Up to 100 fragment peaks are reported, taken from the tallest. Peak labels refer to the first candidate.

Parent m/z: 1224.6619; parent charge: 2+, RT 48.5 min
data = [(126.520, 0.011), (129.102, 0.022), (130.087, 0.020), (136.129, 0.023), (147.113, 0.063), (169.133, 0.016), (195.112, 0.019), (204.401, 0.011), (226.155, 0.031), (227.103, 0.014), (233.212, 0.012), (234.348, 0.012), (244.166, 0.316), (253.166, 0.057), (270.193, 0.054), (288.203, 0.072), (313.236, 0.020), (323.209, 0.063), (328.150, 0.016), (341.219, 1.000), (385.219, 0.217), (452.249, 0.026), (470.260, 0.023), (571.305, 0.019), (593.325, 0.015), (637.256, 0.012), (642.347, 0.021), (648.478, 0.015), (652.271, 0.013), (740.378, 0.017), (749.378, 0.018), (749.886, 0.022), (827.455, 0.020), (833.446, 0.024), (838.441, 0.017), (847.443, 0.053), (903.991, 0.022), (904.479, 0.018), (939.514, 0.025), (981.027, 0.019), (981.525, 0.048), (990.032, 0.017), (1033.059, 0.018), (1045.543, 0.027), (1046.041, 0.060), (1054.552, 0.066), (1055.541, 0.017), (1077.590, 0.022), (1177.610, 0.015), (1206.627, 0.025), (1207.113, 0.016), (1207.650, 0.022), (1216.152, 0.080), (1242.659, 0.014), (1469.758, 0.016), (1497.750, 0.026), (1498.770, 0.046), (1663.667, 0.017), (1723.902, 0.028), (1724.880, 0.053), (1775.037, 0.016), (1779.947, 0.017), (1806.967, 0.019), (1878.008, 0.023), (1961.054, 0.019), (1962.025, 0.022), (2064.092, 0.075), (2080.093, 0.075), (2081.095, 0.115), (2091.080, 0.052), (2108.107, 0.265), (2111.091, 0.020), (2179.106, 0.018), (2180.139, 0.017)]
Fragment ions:
mz,ion
129.102,y1-H2O
130.087,y1-NH3
147.113,y1
195.112,int(PP)
226.155,y2-H2O
227.103,int(EP)
244.166,y2
253.166,b2-NH3
270.193,b2
323.209,y3-H2O
328.150,int(TEP)
341.219,y3
385.219,b3
452.249,y4-H2O
470.260,y4
571.305,y5
593.325,y11^2
642.347,y6
740.378,b12-H2O^2
749.378,b12^2
749.886,b12^2 M+1
827.455,b6
838.441,b14-H2O^2
847.443,b14^2
903.991,b15^2
904.479,y16^2
939.514,b16^2
981.027,b17-H2O^2
981.525,b17-NH3^2
990.032,b17^2
1045.543,b18-H2O^2
1046.041,b18-NH3^2
1054.552,b18^2
1077.590,b8
1206.627,b9
1216.152,p-NH3^2
1242.659,y12
1469.758,a12
1497.750,b12
1806.967,b15
1878.008,b16
1961.054,b17-H2O
1962.025,b17-NH3
2064.092,y18
2080.093,a18
2081.095,a18 M+1
2091.080,b18-NH3
2108.107,b18
2179.106,y19
Likeliest peptide: LRDKQWHLEGSFPVLATEPPK
Estimated probability: 0.99
Molecular formula: C113H174N30O31; Theoretical neutral mass: 2447.2961 Da; Precursor mass error: +5.4 ppm; Matched intensity: 86%; Bond coverage: 15 of 20; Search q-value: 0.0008; Observed mass: 2447.309 Da; Order taken from the database: L1-R2, K4-Q5, H7-L8, S11-F12, P13-V14

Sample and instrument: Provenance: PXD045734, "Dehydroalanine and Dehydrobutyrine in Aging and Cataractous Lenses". Source organism: Homo sapiens. Sample details: material: lens fiber cells; extract: urea-insoluble fraction; lens region: outer nucleus. Digestion protease: trypsin. Run on Q Exactive, fragmented with HCD.